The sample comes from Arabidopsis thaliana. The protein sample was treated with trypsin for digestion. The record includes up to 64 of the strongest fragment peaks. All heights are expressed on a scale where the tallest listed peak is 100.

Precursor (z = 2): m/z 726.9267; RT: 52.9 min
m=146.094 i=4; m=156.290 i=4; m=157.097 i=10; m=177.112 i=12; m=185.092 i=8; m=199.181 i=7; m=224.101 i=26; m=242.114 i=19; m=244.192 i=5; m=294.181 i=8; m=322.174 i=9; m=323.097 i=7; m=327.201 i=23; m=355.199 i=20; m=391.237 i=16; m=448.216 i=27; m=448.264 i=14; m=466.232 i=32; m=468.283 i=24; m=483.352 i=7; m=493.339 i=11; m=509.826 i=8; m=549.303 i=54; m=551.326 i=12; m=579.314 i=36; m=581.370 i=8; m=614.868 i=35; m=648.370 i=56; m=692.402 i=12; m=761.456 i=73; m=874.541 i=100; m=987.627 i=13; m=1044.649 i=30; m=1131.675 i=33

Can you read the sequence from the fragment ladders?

Given a precursor m/z of 726.9267 and a charge of 2+, the neutral mass equals 1451.839 Da.

y series, read from the C-terminus, beginning at water plus a proton (19.018):
y2 294.181: +275.163 = a gap that fits F + K (order open)
y3 391.237: +97.056 = P
y4 448.264: +57.027 = G
y5 549.303: +101.039 = T
y6 648.370: +99.067 = V
y7 761.456: +113.086 = L/I
y8 874.541: +113.085 = L/I
y9 987.627: +113.086 = L/I
y10 1044.649: +57.022 = G
y11 1131.675: +87.026 = S
From the last y ion up to MH+: 321.17 = a stretch of undetermined residues

b series, read from the N-terminus, starting from a proton (1.007):
b ion 322.174: +321.167 = a stretch of undetermined residues
b ion 466.232: +144.058 = a gap that fits G + S (order open)
b ion 579.314: +113.082 = L/I
b ion 692.402: +113.088 = L/I

These steps get as far as {321.167}SGLLLVTGP{275.163}, leaving the gaps open. L stands for leucine or isoleucine, which have the same mass.

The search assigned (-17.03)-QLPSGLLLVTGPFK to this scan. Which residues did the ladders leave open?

(-17.03)-QLP accounts for the 321.167 gap (calc. 321.169).
FK accounts for the 275.163 gap (calc. 275.163).
Total: 1451.839 Da calculated, 1451.839 Da from the precursor.

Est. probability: 99%
Labelled peaks: y2 294.181, y3 391.237, y4 448.264, y5 549.303, y6 648.370, y7 761.456, y8 874.541, y9 987.627, y10 1044.649, y11 1131.675, y12++ 614.868, b3 322.174, b5 466.232, b6 579.314, b7 692.402, b5-H2O 448.216, int(PS-CO) 157.097, int(PS) 185.092, int(PSG-H2O) 224.101, int(PSG) 242.114, int(LPSG) 355.199, int(PSGLL) 468.283, int(PSGLLL) 581.370